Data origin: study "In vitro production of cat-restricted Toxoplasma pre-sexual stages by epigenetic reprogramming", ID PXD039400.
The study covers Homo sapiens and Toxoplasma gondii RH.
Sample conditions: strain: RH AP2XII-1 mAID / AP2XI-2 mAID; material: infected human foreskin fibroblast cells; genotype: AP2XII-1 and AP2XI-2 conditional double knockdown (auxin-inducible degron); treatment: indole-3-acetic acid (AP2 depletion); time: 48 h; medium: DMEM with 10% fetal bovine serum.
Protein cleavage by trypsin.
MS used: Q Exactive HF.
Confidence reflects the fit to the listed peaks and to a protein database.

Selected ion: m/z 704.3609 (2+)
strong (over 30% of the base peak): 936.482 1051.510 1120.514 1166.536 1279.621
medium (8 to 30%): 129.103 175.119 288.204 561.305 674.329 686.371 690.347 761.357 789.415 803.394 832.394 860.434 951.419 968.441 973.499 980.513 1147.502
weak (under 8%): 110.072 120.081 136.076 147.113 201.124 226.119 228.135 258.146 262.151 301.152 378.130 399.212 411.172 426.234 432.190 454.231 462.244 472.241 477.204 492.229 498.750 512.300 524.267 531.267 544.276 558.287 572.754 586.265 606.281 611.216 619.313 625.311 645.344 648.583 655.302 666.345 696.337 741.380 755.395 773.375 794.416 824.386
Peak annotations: y1 +R at 175.119, y2 +I at 288.204, y5 +TGD at 561.305, y6 +E at 690.347, y7 +V at 789.415, y8 +F at 936.482, y9 +D at 1051.510, y10 +D at 1166.536, y11 +L at 1279.621, b4 at 472.241, b5 +F at 619.313, b10 at 1120.514, y5-NH3 at 544.276, b4-H2O at 454.231, internal-DDF at 378.130, immonium F at 120.081
Best match: KLDDFVETGDIR
Reliability: 99%
Could also be: n/a
Calculated monoisotopic mass: 1406.7042 Da
Precursor mass error: +2.2 ppm
Matched intensity: 59%
Backbone bonds with an ion: 9 of 11
From protein: Lysosome membrane protein 2 (SCARB2, Q14108)
Location: 391-402
Species: Homo sapiens
Measured neutral mass: 1406.707 Da